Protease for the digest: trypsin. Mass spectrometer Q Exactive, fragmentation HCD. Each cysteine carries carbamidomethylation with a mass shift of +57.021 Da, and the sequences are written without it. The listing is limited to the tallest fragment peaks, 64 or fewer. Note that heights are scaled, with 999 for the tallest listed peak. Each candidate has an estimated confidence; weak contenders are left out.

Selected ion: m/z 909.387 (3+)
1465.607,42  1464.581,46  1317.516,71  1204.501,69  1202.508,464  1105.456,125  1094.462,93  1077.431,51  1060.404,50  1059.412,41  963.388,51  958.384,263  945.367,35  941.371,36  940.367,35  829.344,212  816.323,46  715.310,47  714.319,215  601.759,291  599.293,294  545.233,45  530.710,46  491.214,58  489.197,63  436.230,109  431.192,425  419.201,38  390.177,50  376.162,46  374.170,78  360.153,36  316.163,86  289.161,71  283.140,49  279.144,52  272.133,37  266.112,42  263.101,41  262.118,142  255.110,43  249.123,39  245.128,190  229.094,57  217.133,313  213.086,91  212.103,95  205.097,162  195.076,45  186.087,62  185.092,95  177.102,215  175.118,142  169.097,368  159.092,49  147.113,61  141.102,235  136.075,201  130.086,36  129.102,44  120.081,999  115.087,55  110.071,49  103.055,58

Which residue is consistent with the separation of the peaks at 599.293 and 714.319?
The two peaks differ by 115.026; this matches aspartate (D), residue mass 115.027.

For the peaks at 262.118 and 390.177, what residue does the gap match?
A residue mass of 128.059, that of glutamine (Q), matches the observed gap of 128.059.

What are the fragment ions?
[(120.081, "Imm-F"), (1202.508, "y9"), (431.192, "int. PAFD"), (169.097, "int. PA"), (217.133, "int. PF-CO"), (599.293, "y4"), (601.759, "y9(2+)"), (958.384, "y7"), (141.102, "int. PA-CO"), (177.102, "a2"), (714.319, "y5"), (829.344, "y6"), (136.075, "Imm-Y"), (245.128, "int. PF"), (205.097, "b2"), (262.118, "b3"), (175.118, "y1"), (1105.456, "y8"), (436.230, "y3"), (212.103, "int. NP"), (185.092, "int. DP-CO"), (1094.462, "b10"), (213.086, "int. DP"), (316.163, "int. PAF"), (374.170, "int. PFE"), (289.161, "y2"), (489.197, "int. DPFE"), (186.087, "int. GQ"), (229.094, "int. NN"), (1077.431, "b10-NH3"), (963.388, "b9-NH3"), (390.177, "b4"), (283.140, "int. NPA"), (376.162, "int. NNF"), (816.323, "b8-NH3"), (263.101, "int. FD"), (419.201, "y3-NH3"), (272.133, "y2-NH3"), (360.153, "int. FDP")]

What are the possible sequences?
1. GFGQTNNNFNPAFDPFEDDYFNR (almost certain, 99%)

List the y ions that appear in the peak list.
y1, y2, y3, y4, y5, y6, y7, y8 and y9.

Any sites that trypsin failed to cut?
Missed sites: 0.